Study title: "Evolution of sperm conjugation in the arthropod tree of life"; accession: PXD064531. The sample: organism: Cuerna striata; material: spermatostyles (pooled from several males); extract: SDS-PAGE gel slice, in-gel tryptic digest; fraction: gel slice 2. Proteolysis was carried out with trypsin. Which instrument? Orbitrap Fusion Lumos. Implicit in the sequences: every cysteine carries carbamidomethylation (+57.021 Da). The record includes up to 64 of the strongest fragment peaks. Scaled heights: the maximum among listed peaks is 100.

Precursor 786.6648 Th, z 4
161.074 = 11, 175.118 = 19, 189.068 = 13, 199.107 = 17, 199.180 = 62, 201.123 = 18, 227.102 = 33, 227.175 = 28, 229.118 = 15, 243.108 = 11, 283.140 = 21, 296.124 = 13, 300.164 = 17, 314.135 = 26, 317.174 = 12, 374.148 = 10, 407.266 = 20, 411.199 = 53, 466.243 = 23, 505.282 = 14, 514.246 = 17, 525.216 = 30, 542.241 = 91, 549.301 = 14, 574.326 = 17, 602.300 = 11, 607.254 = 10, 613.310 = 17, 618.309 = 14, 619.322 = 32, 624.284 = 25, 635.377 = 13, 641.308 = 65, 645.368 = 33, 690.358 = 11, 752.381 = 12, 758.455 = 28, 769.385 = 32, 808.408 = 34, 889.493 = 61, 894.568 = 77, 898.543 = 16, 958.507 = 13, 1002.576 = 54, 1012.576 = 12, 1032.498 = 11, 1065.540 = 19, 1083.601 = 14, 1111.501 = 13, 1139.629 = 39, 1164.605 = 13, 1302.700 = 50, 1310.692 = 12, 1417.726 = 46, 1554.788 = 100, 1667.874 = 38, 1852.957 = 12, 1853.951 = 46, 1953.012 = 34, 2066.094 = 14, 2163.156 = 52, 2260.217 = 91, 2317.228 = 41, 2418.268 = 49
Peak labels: 175.118 (y1), 574.326 (y5), 645.368 (y6), 758.455 (y7), 889.493 (y8), 1002.576 (y9), 1139.629 (y10), 1302.700 (y11), 1417.726 (y12), 1554.788 (y13), 1667.874 (y14), 1853.951 (y15), 1953.012 (y16), 2066.094 (y17), 2163.156 (y18), 2260.217 (y19), 2317.228 (y20), 2418.268 (y21), 227.175 (b2), 752.381 (b20^3+), 769.385 (y13-NH3^2+), 199.180 (a2), 199.107 (PE-CO internal), 227.102 (PE internal), 296.124 (SPE-H2O internal), 314.135 (SPE internal), 407.266 (PPLV internal)
First choice: LIADSPETGPPLVWLHDYHLMLAANTIR
Probability correct: 0.99
Modified residues: none
Elemental formula: C144H223N37O40S
Theoretical neutral mass: 3142.6274 Da
Precursor mass error: +0.9 ppm
Intensity explained: 56%
Cleavages seen: 19 of 27
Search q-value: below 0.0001
Measured neutral mass: 3142.630 Da